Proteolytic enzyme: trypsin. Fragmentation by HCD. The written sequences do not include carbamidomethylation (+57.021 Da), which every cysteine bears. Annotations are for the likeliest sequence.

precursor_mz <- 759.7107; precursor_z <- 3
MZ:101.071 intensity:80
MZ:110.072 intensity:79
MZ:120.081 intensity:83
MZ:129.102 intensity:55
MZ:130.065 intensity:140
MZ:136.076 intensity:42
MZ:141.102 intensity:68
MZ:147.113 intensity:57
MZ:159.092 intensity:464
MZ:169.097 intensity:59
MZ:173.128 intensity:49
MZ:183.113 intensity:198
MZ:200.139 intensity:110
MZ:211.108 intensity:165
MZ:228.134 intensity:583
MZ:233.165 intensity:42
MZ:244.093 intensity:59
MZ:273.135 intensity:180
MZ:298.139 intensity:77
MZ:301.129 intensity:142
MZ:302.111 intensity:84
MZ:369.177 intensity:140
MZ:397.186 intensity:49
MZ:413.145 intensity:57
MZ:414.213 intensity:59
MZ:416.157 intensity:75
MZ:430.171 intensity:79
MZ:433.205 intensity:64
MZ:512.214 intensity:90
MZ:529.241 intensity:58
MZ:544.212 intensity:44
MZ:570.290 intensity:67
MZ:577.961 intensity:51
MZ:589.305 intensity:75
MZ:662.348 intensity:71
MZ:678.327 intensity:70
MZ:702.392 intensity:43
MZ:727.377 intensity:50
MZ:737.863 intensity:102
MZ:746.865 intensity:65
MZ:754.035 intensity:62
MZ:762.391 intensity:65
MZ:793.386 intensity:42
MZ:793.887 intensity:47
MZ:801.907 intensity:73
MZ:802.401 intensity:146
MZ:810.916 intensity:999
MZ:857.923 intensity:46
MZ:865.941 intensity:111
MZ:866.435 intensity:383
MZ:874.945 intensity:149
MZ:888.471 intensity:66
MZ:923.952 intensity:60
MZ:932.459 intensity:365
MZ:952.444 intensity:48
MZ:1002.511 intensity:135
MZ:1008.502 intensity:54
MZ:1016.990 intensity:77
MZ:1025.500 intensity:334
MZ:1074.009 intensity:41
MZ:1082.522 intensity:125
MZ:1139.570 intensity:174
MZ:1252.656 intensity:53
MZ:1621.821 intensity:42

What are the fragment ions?
mz,ion
147.113,y1 +K
433.205,y4 +GND
589.305,y5 +R
702.392,y6 +I
888.471,y7 +W
1002.511,y8 +N
1139.570,y9 +H
570.290,y9^2
1252.656,y10 +I
662.348,y11^2 +A
762.391,y13^2 +AE
810.916,y14^2 +P
874.945,y15^2 +Q
932.459,y16^2 +D
1025.500,y17^2 +W
1082.522,y18^2 +N
228.134,b2 +IN
414.213,b3 +W
529.241,b4 +D
1008.502,b17^2
129.102,y1-H2O
801.907,y14-H2O^2
802.401,y14-NH3^2
865.941,y15-H2O^2
866.435,y15-NH3^2
923.952,y16-NH3^2
1016.990,y17-NH3^2
1074.009,y18-NH3^2
211.108,b2-NH3
397.186,b3-NH3
512.214,b4-NH3
200.139,a2
754.035,prec-NH3^3
141.102,int. PA-CO
169.097,int. PA
244.093,int. DQ
273.135,int. NW-CO
298.139,int. PAE
301.129,int. NW
302.111,int. WD
369.177,int. PAEA
416.157,int. NWD
430.171,int. WDQ
544.212,int. NWDQ
101.071,imm. Q
110.072,imm. H
159.092,imm. W

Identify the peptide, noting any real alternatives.
INWDQPAEAIHNWIRGNDK (prob. 0.99)